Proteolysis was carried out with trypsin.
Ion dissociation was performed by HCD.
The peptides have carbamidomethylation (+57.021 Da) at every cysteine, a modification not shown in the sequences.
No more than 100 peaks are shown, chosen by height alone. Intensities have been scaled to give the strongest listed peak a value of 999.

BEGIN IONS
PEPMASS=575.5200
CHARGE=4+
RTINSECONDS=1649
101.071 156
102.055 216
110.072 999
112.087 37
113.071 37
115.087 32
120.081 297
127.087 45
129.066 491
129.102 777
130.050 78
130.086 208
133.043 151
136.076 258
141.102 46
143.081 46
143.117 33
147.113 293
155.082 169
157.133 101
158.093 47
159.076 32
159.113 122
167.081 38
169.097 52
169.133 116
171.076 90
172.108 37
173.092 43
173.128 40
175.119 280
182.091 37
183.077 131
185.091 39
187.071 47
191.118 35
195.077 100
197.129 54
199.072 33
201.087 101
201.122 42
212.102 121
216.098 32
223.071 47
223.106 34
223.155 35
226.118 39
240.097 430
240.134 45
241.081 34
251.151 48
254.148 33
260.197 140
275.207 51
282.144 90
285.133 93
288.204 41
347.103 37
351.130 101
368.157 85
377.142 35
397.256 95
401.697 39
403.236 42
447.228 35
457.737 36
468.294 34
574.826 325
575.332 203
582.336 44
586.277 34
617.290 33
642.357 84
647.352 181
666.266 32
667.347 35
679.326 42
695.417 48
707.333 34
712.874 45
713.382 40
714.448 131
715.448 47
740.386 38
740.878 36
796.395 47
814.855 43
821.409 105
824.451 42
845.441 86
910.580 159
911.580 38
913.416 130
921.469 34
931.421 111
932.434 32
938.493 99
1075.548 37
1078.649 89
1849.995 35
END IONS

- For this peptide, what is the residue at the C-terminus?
  K = lysine.

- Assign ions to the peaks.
  147.113 is y_1 +K | 260.197 is y_2 +I | 397.256 is y_3 +H | 468.294 is y_4 +A | 582.336 is y_5 +N | 695.417 is y_6 +L | 824.451 is y_7 +E | 938.493 is y_8 +N | 1075.548 is y_9 +H | 740.386 is y_12^2+ +EKF | 129.102 is y_1-H2O | 130.086 is y_1-NH3 | 921.469 is y_8-NH3 | 667.347 is y_11-NH3^2+ | 796.395 is y_13-NH3^2+ | 913.416 is y_15-NH3^2+ | 240.097 is b_2-H2O | 241.081 is b_2-NH3 | 368.157 is b_3-H2O | 102.055 is a_1 | 101.071 is imm. Q | 110.072 is imm. H | 120.081 is imm. F

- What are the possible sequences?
  EQQASM[Oxidation]EEKFHNELNAHIK, 90%

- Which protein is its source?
  Nucleoprotein TPR (TPR, P12270), residues 266 to 284.

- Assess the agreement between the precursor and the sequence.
  Taking 575.5248 as the calculated m/z, the error equals -8.3 ppm.